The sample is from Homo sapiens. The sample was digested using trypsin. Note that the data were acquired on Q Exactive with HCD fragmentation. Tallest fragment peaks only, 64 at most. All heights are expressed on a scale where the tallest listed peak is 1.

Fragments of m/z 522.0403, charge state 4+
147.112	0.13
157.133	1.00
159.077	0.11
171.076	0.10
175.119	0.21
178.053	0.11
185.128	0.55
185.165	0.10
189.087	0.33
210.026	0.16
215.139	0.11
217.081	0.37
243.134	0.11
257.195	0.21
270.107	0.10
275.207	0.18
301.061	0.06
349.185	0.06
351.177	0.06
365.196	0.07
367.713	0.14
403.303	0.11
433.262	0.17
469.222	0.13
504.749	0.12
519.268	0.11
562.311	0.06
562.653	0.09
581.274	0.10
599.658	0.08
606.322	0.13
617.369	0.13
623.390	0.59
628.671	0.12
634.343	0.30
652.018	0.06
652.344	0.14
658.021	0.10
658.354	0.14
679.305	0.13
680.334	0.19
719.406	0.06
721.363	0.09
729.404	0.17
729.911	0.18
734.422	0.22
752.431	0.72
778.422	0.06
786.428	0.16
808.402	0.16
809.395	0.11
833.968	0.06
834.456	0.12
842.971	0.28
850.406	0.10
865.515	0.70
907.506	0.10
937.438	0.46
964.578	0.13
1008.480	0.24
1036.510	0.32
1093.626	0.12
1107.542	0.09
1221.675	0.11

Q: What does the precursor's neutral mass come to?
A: Neutral mass: 2084.132 Da; formula: (m/z − 1.00728) × 4.

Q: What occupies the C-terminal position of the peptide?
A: The residue is lysine (K).

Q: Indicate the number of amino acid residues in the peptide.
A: The peptide has 18 residues.

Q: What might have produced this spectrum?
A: LASELNHVQEVLEGYKKK [99%]

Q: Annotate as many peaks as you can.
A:
147.112  y1
157.133  a2
159.077  internal-AS
185.128  b2
189.087  internal-SE-CO
215.139  internal-EL-CO
217.081  internal-SE
243.134  internal-EL
257.195  y2-H2O
275.207  y2
349.185  internal-GYK
351.177  internal-NHV
365.196  internal-LNH
367.713  y6-H2O^2+
403.303  y3
433.262  y7^2+
562.311  y14^3+
623.390  y5
634.343  y16^3+
658.021  y17^3+
658.354  b12-H2O^2+
729.404  y12^2+
729.911  y12^2+ iso1
734.422  y6-H2O
752.431  y6
786.428  y13^2+
833.968  y14-H2O^2+
834.456  y14-NH3^2+
842.971  y14^2+
865.515  y7
907.506  y15^2+
964.578  y8
1093.626  y9
1221.675  y10

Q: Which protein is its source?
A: Keratin, type II cuticular Hb3 (KRT83, P78385), residues 181 to 198 (not unique: other genes encoding it, 4).

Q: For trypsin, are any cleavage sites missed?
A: 2 skipped, after K16 and K17.

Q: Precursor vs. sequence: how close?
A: The error is +2.6 ppm, given a calculated m/z of 522.0389.